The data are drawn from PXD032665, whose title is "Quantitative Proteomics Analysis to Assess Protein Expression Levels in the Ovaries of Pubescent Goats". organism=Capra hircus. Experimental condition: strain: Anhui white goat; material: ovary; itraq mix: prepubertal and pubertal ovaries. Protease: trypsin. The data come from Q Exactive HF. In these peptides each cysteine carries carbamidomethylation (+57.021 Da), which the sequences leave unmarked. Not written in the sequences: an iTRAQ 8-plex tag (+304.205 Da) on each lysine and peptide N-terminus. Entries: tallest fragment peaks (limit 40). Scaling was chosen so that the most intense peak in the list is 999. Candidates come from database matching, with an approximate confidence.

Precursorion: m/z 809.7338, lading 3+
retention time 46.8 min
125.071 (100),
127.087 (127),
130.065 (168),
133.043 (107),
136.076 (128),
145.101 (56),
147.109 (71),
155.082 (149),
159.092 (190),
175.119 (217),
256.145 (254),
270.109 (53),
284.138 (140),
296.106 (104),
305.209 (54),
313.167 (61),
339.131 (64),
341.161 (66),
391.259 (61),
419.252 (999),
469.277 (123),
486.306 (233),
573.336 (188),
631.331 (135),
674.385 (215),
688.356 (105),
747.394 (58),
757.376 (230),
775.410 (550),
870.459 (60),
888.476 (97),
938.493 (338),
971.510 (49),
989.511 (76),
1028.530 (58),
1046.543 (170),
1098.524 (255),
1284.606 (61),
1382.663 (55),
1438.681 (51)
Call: NPDGSITGPWCYTTSPTLR (prob. 0.99)
Modified residues: only the fixed ones
Theoretical neutral mass: 2426.1843 Da
Bonds covered: 13 of 18
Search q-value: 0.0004
Neutral mass: 2426.180 Da
Order not fixed by the main ion series: P2-D3, S5-I6, Y12-T13, P16-L18
Matched peaks: 175.12 [y1 +R], 486.31 [y4 +PTL], 573.34 [y5 +S], 674.39 [y6 +T], 938.49 [y8 +YT], 1098.52 [y9 +C], 1284.61 [y10 +W], 1438.68 [y12 +GP], 419.25 [b1 +N], 631.33 [b3 +PD], 688.36 [b4 +G], 888.48 [b6 +SI], 989.51 [b7 +T], 1046.54 [b8 +G], 469.28 [y4-NH3], 757.38 [b5-H2O], 870.46 [b6-H2O], 971.51 [b7-H2O], 1028.53 [b8-H2O], 391.26 [a1], 127.09 [int(GP-CO)], 155.08 [int(GP)], 256.15 [int(PW-CO)], 270.11 [int(PDG)], 284.14 [int(PW)], 341.16 [int(GPW)], 133.04 [Imm-C(cam)], 136.08 [Imm-Y], 159.09 [Imm-W]